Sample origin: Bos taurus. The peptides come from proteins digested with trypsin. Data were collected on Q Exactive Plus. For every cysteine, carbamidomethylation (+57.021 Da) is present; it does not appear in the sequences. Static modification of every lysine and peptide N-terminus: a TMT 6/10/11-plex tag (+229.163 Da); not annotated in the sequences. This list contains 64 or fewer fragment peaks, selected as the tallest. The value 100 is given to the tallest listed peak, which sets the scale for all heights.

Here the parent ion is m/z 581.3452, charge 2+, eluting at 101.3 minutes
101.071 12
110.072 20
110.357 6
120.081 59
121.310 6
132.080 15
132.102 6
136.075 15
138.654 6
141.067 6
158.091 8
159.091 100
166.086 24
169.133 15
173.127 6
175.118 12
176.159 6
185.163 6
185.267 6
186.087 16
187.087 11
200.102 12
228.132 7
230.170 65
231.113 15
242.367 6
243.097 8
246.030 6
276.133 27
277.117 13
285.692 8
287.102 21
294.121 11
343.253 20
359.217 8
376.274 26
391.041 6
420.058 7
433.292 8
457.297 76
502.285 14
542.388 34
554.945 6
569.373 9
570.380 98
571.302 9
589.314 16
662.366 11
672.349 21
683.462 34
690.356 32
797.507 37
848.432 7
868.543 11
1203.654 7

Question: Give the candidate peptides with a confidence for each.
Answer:
1. LNLLNAQF - firm

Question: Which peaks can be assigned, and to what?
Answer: {"immonium Q": 101.07, "immonium F": 120.08, "y1": 166.09, "whole tag": 230.17, "y2-H2O": 276.13, "y2-NH3": 277.12, "b1": 343.25, "b2": 457.30, "a3": 542.39, "b3": 570.38, "b4": 683.46, "b5": 797.51, "b6": 868.54}

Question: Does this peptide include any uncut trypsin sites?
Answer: None.

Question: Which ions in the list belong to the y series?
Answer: y1.

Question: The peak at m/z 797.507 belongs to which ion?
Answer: m/z 797.507 is labelled b5, which refers to the first 5 residues (LNLLN), charge 1+.

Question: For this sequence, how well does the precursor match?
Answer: The m/z calculates to 581.3451, so the error is +0.2 ppm.